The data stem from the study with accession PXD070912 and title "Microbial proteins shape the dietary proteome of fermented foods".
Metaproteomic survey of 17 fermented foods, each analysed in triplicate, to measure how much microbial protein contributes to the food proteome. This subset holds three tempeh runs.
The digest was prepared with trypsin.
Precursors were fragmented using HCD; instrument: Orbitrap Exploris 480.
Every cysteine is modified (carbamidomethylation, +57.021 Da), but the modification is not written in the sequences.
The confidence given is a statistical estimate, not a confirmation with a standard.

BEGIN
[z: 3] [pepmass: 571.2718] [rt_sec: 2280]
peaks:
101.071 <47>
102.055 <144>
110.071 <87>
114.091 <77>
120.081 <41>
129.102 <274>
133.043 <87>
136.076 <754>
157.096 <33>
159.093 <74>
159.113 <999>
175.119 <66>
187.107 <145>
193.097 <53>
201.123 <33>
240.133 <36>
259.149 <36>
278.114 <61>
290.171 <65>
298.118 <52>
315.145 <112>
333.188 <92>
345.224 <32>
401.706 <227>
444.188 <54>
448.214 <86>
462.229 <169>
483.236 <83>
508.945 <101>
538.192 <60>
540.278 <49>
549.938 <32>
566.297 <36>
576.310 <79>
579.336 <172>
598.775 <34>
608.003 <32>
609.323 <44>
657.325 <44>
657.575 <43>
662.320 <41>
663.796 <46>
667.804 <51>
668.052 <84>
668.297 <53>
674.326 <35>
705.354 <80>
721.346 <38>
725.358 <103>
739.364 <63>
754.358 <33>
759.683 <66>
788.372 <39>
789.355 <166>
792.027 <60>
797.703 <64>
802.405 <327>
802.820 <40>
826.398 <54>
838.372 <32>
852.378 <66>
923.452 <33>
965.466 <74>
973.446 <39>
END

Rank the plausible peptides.
RGM(+15.99)AIEDPSCPHGIR
Estimated confidence: 99%
Close rivals: none close

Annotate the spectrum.
579.34  y5
462.23  y8 2+
789.36  b7
102.06  E immonium
725.36  b7-CH4SO
110.07  H immonium
133.04  C(cam) immonium
175.12  y1
290.17  y5 2+
739.36  y6
826.40  y7
973.45  b9
674.33  b6
923.45  y8
549.94  precursor-CH4SO 3+
345.22  y3
Further peaks fit a co-eluting peptide: SVGGYNDDTNKQHDTTGVYPEKDTGR, charge 5, m/z 571.66; its peaks: b2 187.11, y3 333.19, y4 448.21, y5 576.31, y6 705.35, y7 802.41, y8 965.47